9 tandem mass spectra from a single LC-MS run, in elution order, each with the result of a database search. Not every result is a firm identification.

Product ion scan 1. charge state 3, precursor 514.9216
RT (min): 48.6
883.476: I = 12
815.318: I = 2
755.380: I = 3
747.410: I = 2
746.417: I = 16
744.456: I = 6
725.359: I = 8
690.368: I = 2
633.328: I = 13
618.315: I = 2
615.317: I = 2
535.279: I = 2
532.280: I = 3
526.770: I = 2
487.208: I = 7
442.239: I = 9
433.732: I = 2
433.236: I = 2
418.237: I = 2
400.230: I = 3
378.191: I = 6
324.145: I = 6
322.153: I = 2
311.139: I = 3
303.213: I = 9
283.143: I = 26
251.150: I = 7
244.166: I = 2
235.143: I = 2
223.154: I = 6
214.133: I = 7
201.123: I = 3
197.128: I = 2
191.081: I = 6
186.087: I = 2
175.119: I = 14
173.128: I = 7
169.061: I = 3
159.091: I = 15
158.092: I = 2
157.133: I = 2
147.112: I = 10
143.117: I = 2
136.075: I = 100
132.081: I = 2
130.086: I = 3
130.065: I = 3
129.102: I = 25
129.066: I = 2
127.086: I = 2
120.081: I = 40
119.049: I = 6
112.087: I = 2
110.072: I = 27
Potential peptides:
1) YFYWHLTNN(deam)RK (85%)
2) YFYWHLTN(deam)NRK (15%)
Peak assignments (best match): 110.07 = imm H | 112.09 = imm R-NH3 | 120.08 = imm F | 129.10 = y1-H2O | 130.09 = y1-NH3 | 136.08 = imm Y | 147.11 = y1 | 159.09 = imm W | 223.15 = internal HL-CO | 251.15 = internal HL | 283.14 = a2 | 303.21 = y2 | 311.14 = b2 | 324.15 = internal WH | 400.23 = y3-H2O | 418.24 = y3 | 433.24 = y7-H2O 2+ | 433.73 = y7-NH3 2+ | 442.24 = y7 2+ | 487.21 = internal YWH | 526.77 = y8-NH3 2+ | 532.28 = y4 | 535.28 = y8 2+ | 615.32 = y5-H2O | 633.33 = y5 | 746.42 = y6 | 883.48 = y7

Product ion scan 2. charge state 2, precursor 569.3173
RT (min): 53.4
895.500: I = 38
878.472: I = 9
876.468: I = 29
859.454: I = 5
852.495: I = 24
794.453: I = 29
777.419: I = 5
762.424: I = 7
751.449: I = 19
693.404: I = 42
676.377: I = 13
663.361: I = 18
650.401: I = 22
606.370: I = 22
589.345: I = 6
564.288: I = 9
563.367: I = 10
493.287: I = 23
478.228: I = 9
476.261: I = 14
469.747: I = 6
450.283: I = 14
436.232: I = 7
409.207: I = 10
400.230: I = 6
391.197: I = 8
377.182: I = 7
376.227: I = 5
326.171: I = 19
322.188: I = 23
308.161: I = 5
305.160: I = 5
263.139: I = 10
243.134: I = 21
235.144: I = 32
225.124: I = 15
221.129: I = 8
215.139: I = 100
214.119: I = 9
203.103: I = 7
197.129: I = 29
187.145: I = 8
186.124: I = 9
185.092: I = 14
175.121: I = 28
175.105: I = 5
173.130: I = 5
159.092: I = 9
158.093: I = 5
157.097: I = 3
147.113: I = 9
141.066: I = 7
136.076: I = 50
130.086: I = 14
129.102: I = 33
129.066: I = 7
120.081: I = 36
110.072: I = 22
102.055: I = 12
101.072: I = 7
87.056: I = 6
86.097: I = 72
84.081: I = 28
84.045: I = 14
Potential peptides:
1) ELTTSIK(carb)FR (90%)
Peak assignments: 84.05 = imm E-H2O | 86.10 = imm L/I | 102.06 = a1 | 120.08 = imm F | 158.09 = y1-NH3 | 175.12 = y1 | 185.09 = internal TT-H2O | 203.10 = internal TT | 215.14 = a2 | 225.12 = b2-H2O | 243.13 = b2 | 305.16 = y2-NH3 | 322.19 = y2 | 326.17 = b3-H2O | 476.26 = y3-NH3 | 493.29 = y3 | 589.35 = y4-NH3 | 606.37 = y4 | 676.38 = y5-NH3 | 693.40 = y5 | 777.42 = y6-NH3 | 794.45 = y6 | 878.47 = y7-NH3 | 895.50 = y7

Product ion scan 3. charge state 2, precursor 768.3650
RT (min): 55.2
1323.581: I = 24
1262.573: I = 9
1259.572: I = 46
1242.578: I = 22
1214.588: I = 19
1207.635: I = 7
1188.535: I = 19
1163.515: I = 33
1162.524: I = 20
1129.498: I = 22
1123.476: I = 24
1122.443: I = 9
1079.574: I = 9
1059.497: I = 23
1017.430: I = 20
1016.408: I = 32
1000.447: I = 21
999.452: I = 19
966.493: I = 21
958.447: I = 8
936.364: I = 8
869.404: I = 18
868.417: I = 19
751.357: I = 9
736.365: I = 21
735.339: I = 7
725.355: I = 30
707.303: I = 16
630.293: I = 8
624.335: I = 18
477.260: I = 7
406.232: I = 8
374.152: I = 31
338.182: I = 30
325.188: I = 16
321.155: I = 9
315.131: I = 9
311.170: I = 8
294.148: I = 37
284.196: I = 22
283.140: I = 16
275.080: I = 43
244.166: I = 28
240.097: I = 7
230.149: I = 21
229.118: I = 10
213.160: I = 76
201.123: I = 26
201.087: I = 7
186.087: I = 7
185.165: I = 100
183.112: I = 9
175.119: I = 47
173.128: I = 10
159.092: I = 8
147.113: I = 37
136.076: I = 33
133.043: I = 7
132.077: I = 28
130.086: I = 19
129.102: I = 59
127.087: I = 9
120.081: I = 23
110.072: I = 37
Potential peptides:
1) VLAETYDSDLIM(ox)K with a sodium ion in place of a proton (+21.982 Da); the site is not settled (90%)
Peak assignments: 129.10 = y1-H2O | 130.09 = y1-NH3 | 136.08 = imm Y | 147.11 = y1 | 185.17 = a2 | 213.16 = b2 | 230.15 = y2-CH4SO | 284.20 = b3 | 294.15 = y2 | 736.37 = precursor-CH4SO 2+ | 958.45 = y8-CH4SO | 1016.41 = b9 | 1059.50 = y9-CH4SO | 1123.48 = y9 | 1129.50 = b10 | 1188.54 = y10-CH4SO | 1214.59 = a11 | 1242.58 = b11 | 1259.57 = y11-CH4SO | 1323.58 = y11

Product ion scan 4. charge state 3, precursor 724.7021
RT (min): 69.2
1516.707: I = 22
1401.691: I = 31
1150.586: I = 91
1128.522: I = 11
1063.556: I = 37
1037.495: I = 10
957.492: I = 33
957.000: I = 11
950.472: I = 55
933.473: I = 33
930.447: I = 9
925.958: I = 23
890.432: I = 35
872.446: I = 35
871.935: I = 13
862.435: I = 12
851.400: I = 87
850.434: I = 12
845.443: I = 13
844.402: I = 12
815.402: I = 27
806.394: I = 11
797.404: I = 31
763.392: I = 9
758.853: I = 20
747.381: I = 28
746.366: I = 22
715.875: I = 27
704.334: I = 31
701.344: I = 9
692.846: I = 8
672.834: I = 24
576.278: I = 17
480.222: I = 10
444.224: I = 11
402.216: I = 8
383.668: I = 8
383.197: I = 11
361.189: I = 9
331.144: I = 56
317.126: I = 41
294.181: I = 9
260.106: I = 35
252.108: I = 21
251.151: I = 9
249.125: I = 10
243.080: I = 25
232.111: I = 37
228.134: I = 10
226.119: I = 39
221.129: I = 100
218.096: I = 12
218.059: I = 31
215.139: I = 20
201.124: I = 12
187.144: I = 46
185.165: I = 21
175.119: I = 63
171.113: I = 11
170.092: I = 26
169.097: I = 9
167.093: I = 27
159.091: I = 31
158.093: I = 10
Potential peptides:
1) VC(cam)GLLLDGH(cam)SLVFQNTGER (90%)
Peak assignments: 158.09 = y1-NH3 | 171.11 = internal GL | 175.12 = y1 | 201.12 = internal SL | 218.06 = internal C(cam)G | 232.11 = a2 | 252.11 = internal GH(cam) | 260.11 = b2 | 317.13 = b3 | 331.14 = internal C(cam)GL | 361.19 = y3 | 444.22 = y4-H2O | 480.22 = internal LDGH(cam) | 576.28 = y5 | 672.83 = y11 2+ | 692.85 = y12-NH3 2+ | 701.34 = y12 2+ | 704.33 = y6 | 758.85 = y13 2+ | 806.39 = y14-H2O 2+ | 815.40 = y14 2+ | 851.40 = y7 | 871.94 = y15 2+ | 925.96 = b17-H2O 2+ | 950.47 = y8 | 957.00 = y17 2+ | 1063.56 = y9 | 1150.59 = y10 | 1401.69 = y12 | 1516.71 = y13

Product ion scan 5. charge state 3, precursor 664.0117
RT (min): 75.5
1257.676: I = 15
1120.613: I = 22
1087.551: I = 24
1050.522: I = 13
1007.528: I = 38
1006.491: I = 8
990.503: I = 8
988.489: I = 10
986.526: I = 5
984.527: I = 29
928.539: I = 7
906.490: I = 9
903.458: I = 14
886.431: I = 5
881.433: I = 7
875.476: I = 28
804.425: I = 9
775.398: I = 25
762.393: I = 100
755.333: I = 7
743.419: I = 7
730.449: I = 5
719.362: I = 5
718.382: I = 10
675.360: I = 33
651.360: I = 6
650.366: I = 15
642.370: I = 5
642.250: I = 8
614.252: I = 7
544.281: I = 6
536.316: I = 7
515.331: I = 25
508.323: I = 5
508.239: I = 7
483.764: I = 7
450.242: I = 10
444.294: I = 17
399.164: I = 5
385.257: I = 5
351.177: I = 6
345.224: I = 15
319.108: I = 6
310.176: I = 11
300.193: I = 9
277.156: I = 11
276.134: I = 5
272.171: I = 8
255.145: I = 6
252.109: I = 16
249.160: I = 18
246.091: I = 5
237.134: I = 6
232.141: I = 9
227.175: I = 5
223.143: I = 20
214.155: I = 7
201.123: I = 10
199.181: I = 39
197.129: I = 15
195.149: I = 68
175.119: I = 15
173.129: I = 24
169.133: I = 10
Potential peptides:
1) IIGGMMQHITYTAWLPR picked at isotope +2 (95%)
Peak assignments: 175.12 = y1 | 199.18 = a2 | 227.18 = b2 | 246.09 = internal GGM | 255.15 = y2-NH3 | 272.17 = y2 | 385.26 = y3 | 642.37 = y5 | 743.42 = y6 | 881.43 = y15 2+ | 906.49 = y7 | 990.50 = y8-NH3 | 1007.53 = y8 | 1120.61 = y9 | 1257.68 = y10

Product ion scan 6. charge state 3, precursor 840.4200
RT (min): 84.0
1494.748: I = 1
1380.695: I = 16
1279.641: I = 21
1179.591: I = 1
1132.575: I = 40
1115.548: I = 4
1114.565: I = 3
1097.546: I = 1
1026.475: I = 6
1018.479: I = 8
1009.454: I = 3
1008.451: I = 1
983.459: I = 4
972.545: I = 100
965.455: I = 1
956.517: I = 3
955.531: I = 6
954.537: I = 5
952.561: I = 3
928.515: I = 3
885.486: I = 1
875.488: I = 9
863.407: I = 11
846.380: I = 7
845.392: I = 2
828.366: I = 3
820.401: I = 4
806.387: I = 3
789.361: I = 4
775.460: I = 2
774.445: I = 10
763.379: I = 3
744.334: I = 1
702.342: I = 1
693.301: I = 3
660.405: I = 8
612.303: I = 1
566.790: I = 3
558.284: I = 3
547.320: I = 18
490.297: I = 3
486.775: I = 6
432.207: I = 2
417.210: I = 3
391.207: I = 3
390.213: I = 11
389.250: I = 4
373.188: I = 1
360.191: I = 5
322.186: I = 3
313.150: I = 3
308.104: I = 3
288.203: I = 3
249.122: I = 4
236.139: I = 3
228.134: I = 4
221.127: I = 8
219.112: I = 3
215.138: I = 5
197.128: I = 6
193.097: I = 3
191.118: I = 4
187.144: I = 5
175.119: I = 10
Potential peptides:
1) FAK(carb)MDGLGYLTFC(cam)PTNLGTTLR (90%)
Peak assignments: 175.12 = y1 | 187.14 = internal LT-CO | 191.12 = a2 | 197.13 = internal LT-H2O | 215.14 = internal LT | 219.11 = b2 | 221.13 = internal TF-CO | 228.13 = internal NL | 249.12 = internal TF | 288.20 = y2 | 308.10 = internal FC(cam) | 313.15 = internal PTN | 373.19 = b3-NH3 | 389.25 = y3 | 390.21 = b3 | 432.21 = b8 2+ | 486.78 = y9 2+ | 490.30 = y4 | 547.32 = y5 | 558.28 = y10-NH3 2+ | 566.79 = y10 2+ | 660.41 = y6 | 693.30 = b6 | 774.45 = y7 | 789.36 = b7-NH3 | 806.39 = b7 | 820.40 = y14-NH3 2+ | 845.39 = b8-H2O | 846.38 = b8-NH3 | 863.41 = b8 | 875.49 = y8 | 954.54 = y9-H2O | 972.55 = y9 | 1008.45 = b9-H2O | 1026.48 = b9 | 1114.57 = y10-H2O | 1115.55 = y10-NH3 | 1132.58 = y10 | 1279.64 = y11 | 1380.70 = y12

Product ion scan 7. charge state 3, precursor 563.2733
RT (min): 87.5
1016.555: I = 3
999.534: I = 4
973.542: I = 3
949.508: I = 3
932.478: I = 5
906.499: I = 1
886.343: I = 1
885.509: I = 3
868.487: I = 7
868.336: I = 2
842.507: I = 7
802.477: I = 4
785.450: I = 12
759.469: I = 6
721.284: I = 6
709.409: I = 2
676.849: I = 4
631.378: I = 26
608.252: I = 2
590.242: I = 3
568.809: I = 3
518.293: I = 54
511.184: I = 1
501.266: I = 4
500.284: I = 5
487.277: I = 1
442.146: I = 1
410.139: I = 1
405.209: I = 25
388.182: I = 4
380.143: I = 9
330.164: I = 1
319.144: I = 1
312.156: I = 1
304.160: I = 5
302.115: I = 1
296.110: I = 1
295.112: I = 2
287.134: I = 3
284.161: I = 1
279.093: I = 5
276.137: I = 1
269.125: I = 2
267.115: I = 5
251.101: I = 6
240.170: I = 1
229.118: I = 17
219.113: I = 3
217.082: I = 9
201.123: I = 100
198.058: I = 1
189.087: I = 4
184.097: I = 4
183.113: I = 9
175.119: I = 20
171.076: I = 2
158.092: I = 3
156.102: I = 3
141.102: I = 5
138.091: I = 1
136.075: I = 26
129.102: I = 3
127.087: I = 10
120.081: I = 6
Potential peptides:
1) DLTDYMM(ox)K(carb)ILTER (85%)
2) something unlisted (15%)
Peak assignments: 136.08 = imm Y | 158.09 = y1-NH3 | 175.12 = y1 | 189.09 = internal TD-CO | 201.12 = a2 | 217.08 = internal TD | 229.12 = b2 | 267.12 = internal YM-CO | 287.13 = y2-NH3 | 295.11 = internal YM | 304.16 = y2 | 312.16 = b3-H2O | 319.14 = internal M(ox)K(carb) | 330.16 = b3 | 380.14 = internal TDY | 388.18 = y3-NH3 | 405.21 = y3 | 410.14 = internal DYM | 442.15 = internal YMM(ox) | 500.28 = y4-H2O | 501.27 = y4-NH3 | 511.18 = internal TDYM | 518.29 = y4 | 590.24 = b5-H2O | 608.25 = b5 | 631.38 = y5 | 721.28 = b6-H2O | 785.45 = y6-NH3 | 802.48 = y6 | 885.51 = y7-CH4SO | 886.34 = b7 | 932.48 = y7-NH3 | 949.51 = y7 | 1016.56 = y8-CH4SO

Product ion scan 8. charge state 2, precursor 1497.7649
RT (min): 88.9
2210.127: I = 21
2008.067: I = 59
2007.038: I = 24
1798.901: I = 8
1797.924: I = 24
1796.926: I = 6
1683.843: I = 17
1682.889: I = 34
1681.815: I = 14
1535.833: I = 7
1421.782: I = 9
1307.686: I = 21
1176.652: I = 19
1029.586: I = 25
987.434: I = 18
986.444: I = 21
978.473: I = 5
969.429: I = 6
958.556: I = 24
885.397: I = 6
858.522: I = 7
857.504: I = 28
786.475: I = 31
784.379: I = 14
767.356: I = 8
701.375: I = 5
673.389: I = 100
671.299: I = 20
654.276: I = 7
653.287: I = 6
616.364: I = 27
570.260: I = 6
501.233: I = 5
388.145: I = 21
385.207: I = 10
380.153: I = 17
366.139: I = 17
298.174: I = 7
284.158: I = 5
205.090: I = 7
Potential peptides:
1) SPVTGNDISDPIDFN(deam)LMFATAIGPTGTLK picked at isotope +1 (55%)
2) SPVTGNDISDPIDFNLMFATAIGPTGTLK picked at isotope +2 (30%)
Peak assignments (best match): 284.16 = b3 | 298.17 = internal PVT | 385.21 = b4 | 388.15 = internal TGND | 616.36 = y6 | 653.29 = b7-H2O | 654.28 = b7-NH3 | 671.30 = b7 | 673.39 = y7 | 767.36 = b8-NH3 | 784.38 = b8 | 786.48 = y8 | 857.50 = y9 | 958.56 = y10 | 969.43 = b10-NH3 | 986.44 = b10 | 1029.59 = y11 | 1176.65 = y12 | 1307.69 = y13 | 1535.83 = y15 | 1682.89 = y16 | 1797.92 = y17 | 2008.07 = y19 | 2210.13 = y21

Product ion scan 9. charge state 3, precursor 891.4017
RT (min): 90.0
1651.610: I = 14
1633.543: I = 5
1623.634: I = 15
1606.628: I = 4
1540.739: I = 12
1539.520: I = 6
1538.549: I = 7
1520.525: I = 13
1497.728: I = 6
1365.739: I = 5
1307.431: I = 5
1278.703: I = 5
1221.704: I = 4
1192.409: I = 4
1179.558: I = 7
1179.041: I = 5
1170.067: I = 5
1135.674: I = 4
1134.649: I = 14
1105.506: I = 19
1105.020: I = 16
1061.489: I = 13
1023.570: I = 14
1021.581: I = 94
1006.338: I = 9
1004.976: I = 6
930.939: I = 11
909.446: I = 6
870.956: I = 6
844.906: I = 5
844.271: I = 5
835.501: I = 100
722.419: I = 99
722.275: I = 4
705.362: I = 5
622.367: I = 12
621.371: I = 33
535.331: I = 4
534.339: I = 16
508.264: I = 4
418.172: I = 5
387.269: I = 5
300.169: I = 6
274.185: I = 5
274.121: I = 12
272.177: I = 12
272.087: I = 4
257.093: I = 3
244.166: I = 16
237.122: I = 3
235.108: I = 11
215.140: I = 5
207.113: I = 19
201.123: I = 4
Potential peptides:
1) GDGSFSNFGDADDSGSLWLTSFIVR and a sodium ion in place of a proton (+21.982 Da), position not fixed by the fragments (90%)
Peak assignments: 201.12 = internal SL | 207.11 = internal SF-CO | 215.14 = internal LT | 235.11 = internal SF | 272.18 = internal LW-CO | 274.19 = y2 | 300.17 = internal LW | 387.27 = y3 | 534.34 = y4 | 621.37 = y5 | 722.42 = y6 | 835.50 = y7 | 844.91 = y15 2+ | 930.94 = y17 2+ | 1021.58 = y8 | 1061.49 = y19 2+ | 1105.02 = y20 2+ | 1134.65 = y9 | 1192.41 = b12 | 1221.70 = y10 | 1278.70 = y11 | 1307.43 = b13 | 1365.74 = y12 | 1520.53 = b16-H2O | 1538.55 = b16 | 1651.61 = b17

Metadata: Sample species: Dreissena polymorpha. Proteins were proteolysed with trypsin. Spectra from Q Exactive HF.